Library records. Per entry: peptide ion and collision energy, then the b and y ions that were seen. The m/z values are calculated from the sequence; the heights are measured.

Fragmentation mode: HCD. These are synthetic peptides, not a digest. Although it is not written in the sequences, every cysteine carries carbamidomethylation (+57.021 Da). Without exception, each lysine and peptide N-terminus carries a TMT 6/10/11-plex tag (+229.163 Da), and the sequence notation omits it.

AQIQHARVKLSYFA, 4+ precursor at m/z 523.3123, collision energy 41
237.1234(29) (y2)
301.2073(34) (b1)
404.2374(10) (b5++)
429.2659(100) (b2)
439.7559(7) (b6++)
497.6488(12) (b9+++)
517.8065(5) (b7++)
535.3435(17) (b10+++)
542.3500(32) (b3)
564.3542(85) (b11+++)
567.3407(7) (b8++)
606.8687(5) (y8++)
618.7087(32) (b12+++)
642.3873(20) (y9++)
670.4086(22) (b4)
710.9167(17) (y10++)
745.9696(5) (b9++)
774.9460(5) (y11++)
846.0276(5) (b11++)

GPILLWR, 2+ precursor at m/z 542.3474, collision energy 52
175.1190(76) (y1)
287.1917(54) (b1)
361.1983(13) (y2)
384.2444(19) (b2)
474.2823(7) (y3)
497.3285(100) (b3)
587.3664(5) (y4)
610.4125(37) (b4)
700.4504(2) (y5)
723.4966(3) (b5)
797.5032(2) (y6)

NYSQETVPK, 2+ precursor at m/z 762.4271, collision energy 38
344.2131(25) (b1)
376.2757(10) (y1)
473.3285(100) (y2)
507.2765(13) (b2)
572.3969(7) (y3)
594.3085(9) (b3)
673.4446(7) (y4)
722.3671(9) (b4)
802.4872(3) (y5)
851.4097(15) (b5)
930.5458(2) (y6)
952.4573(19) (b6)
1017.5778(3) (y7)
1051.5258(12) (b7)
1180.6411(1) (y8)

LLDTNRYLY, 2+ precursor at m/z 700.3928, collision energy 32
182.0812(7) (y1)
295.1652(9) (y2)
343.2543(38) (b1)
456.3383(21) (b2)
471.7821(57) (b6++)
553.3138(23) (b7++)
571.3653(100) (b3)
609.8558(39) (b8++)
614.3297(4) (y4)
672.4130(10) (b4)
728.3726(5) (y5)
786.4559(8) (b5)
829.4203(76) (y6)
944.4472(15) (y7)
1057.5312(30) (y8)

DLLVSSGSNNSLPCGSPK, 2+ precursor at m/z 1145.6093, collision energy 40
345.1971(67) (b1)
376.2757(23) (y1)
458.2812(66) (b2)
473.3285(100) (y2)
560.3605(8) (y3)
571.3653(86) (b3)
617.3820(15) (y4)
670.4337(40) (b4)
757.4657(13) (b5)
777.4127(7) (y5)
844.4977(6) (b6)
874.4654(65) (y6)
901.5192(6) (b7)
987.5494(6) (y7)
988.5513(9) (b8)
1074.5815(4) (y8)
1102.5941(7) (b9)
1188.6244(4) (y9)
1216.6371(9) (b10)
1303.6691(8) (b11)

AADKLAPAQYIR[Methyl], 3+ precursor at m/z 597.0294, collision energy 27
189.1346(56) (y1)
301.2073(10) (b1)
302.2187(3) (y2)
372.2444(4) (b2)
381.2189(4) (y6++)
422.7683(7) (b4++)
479.3103(29) (b5++)
487.2714(50) (b3)
514.8289(100) (b6++)
563.3552(2) (b7++)
593.3406(12) (y4)
598.8738(4) (b8++)
651.9084(35) (y9++)
662.9031(18) (b9++)
709.4219(2) (y10++)
744.4348(15) (b10++)
744.9404(25) (y11++)
761.4304(15) (y6)
800.9768(13) (b11++)
832.4676(3) (y7)
945.5516(2) (y8)

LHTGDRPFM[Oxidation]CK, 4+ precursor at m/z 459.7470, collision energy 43
240.6602(21) (b2++)
291.1841(5) (b3++)
303.8416(1) (b6+++)
319.6948(3) (b4++)
336.1926(1) (b7+++)
343.2543(100) (b1)
376.2757(35) (y1)
377.2083(4) (b5++)
455.2588(3) (b6++)
464.2351(1) (y5++)
480.3132(18) (b2)
503.7852(1) (b7++)
536.3064(23) (y2)
577.3194(3) (b8++)
628.3099(4) (y8++)
678.8337(1) (y9++)
753.4092(2) (b5)

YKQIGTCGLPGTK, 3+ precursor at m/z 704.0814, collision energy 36
316.2025(14) (y4++)
375.7494(3) (b2++)
376.2757(17) (y1)
393.2336(3) (b1)
439.7787(14) (b3++)
477.3234(6) (y2)
496.3207(12) (b4++)
524.8314(9) (b5++)
534.3448(18) (y3)
575.3552(9) (b6++)
631.3976(100) (y4)
655.3705(17) (b7++)
683.8813(65) (b8++)
740.4233(39) (b9++)
744.4817(3) (y5)
750.4915(3) (b2)
801.5032(9) (y6)
859.5054(3) (y12++)
878.5500(4) (b3)
961.5338(5) (y7)
991.6341(4) (b4)
1048.6555(2) (b5)
1062.5815(3) (y8)
1119.6029(6) (y9)
1149.7032(3) (b6)
1232.6870(4) (y10)
1309.7339(1) (b7)
1366.7554(5) (b8)
1479.8394(6) (b9)